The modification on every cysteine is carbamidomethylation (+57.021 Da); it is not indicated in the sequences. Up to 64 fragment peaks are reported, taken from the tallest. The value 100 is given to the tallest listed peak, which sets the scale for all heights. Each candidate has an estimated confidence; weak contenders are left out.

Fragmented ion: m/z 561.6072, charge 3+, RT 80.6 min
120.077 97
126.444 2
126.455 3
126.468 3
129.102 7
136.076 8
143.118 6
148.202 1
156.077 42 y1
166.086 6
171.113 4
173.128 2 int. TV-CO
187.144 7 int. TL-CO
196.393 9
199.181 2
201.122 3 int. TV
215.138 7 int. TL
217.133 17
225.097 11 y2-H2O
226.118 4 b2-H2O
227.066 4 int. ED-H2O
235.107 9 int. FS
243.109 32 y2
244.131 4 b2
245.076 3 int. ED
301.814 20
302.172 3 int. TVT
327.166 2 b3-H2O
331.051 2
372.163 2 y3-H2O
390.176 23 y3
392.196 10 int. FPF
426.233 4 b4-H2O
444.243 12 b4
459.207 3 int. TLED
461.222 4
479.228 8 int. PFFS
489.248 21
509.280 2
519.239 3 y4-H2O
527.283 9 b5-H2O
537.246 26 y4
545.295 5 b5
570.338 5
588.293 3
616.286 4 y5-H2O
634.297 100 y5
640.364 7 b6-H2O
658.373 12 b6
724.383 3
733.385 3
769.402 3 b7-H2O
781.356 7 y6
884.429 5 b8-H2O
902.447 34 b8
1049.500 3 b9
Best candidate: DKTVTLEDFPFFSH, probability 99%
Modifications: none; Chemical formula: C79H111N17O24; Calculated monoisotopic mass: 1681.7988 Da; Mass error: +0.6 ppm; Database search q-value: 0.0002; Organism: Sordaria macrospora; Cleavage: one end was not made by the enzyme; Stretches of unproven order: D1-K2, T3-V4, E7-D8

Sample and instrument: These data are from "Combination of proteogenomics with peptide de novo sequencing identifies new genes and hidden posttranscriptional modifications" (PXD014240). Taxonomy: Sordaria macrospora. Protease: trypsin.